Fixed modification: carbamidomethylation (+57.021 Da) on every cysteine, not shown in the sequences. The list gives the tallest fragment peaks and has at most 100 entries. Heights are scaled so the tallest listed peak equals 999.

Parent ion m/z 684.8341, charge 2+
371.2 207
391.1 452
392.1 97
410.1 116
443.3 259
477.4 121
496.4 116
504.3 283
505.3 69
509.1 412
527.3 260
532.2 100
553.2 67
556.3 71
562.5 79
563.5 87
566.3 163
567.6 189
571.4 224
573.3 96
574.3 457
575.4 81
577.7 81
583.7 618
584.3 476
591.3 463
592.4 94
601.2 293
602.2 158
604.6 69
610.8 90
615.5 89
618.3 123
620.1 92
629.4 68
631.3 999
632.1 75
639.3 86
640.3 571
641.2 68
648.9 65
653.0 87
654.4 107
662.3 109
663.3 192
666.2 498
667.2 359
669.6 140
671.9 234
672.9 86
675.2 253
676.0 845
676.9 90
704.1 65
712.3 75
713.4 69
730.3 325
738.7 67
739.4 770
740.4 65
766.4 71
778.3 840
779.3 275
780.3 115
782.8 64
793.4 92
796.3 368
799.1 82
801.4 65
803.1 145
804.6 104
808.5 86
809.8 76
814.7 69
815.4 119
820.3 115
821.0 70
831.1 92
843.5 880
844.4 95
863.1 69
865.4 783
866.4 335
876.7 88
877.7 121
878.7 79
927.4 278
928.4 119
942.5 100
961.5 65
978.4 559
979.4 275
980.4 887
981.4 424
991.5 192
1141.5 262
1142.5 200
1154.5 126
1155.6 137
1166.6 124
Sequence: NLYLSPDPYMR
How sure: almost certain
PTMs: none | Elemental formula: C62H93N15O18S | Calculated mass: 1367.6544 Da | Error: -0.5 ppm | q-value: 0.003
Fragment ions:
391.1 → b3+
392.1 → b3+ isotope
504.3 → b4+
505.3 → b4+ isotope
566.3 → y4+
571.4 → y9++
573.3 → b5-H2O+
591.3 → b5+
592.4 → b5+ isotope
676.0 → prec-H2O++
778.3 → y6+
779.3 → y6+ isotope
865.4 → y7+
866.4 → y7+ isotope
978.4 → y8+
979.4 → y8+ isotope
1141.5 → y9+
1142.5 → y9+ isotope

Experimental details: Organism of origin: Ceratopteris richardii. Native protein complexes of fern (Ceratopteris richardii) frond extract were separated by size exclusion chromatography to profile co-fractionating proteins. Runs are consecutive fractions of a single separation, with no treatment comparison. Experimental condition: run type: fraction series; material: frond extract; extract: native extract, size exclusion chromatography. The peptides result from digestion with trypsin. Instrument of acquisition: Orbitrap Fusion. Fragment masses are of low resolution, good to about 0.5 m/z.